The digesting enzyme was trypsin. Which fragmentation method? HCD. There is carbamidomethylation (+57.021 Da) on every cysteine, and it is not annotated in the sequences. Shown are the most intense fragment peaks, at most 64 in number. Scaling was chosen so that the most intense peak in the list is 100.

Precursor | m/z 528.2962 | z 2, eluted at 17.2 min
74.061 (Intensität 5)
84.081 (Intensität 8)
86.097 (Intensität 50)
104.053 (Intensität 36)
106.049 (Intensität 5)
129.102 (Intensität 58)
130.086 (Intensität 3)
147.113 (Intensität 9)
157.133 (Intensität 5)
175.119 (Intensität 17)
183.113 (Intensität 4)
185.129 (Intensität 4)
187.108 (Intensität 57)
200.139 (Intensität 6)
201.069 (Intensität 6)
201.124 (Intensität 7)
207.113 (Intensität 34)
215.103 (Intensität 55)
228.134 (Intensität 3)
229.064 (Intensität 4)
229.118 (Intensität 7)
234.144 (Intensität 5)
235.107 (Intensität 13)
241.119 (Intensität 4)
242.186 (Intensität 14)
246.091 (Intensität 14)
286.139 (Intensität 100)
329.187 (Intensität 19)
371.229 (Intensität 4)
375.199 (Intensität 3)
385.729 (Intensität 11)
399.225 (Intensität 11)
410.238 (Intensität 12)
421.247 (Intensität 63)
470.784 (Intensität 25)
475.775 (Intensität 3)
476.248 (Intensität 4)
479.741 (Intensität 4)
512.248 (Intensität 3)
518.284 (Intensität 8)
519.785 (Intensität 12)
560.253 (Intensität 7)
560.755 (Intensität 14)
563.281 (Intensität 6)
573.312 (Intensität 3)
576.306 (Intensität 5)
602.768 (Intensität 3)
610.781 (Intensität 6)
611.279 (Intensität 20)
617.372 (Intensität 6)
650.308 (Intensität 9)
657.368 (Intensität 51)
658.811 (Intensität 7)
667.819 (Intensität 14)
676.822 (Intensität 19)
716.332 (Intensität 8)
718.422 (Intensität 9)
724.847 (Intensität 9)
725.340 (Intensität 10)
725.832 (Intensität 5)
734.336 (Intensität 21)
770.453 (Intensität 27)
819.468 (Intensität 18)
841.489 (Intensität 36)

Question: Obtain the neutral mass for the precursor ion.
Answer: Neutral mass: 1054.578 Da; formula: (m/z − 1.00728) × 2.

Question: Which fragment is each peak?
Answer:
175.119  y1 +R
657.368  y5
329.187  y5^2
770.453  y6 +L
385.729  y6^2
841.489  y7 +A
421.247  y7^2
470.784  y8^2 +V
215.103  b2 +DV
286.139  b3 +A
399.225  b4 +L
512.248  y4-NH3
187.108  a2
371.229  a4
519.785  precursor-NH3^2
157.133  internal-AL-CO
185.129  internal-AL
242.186  internal-LK
84.081  imm K-NH3
86.097  imm L/I

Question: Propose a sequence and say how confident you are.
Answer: DVALKPQER
Match probability: 0.98

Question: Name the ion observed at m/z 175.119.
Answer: Assignment for m/z 175.119: y1, i.e. the last residue (R), charge 1+.

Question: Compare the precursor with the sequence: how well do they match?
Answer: Error in ppm: +0.7 (calculated m/z 528.2958).

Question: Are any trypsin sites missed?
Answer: Zero.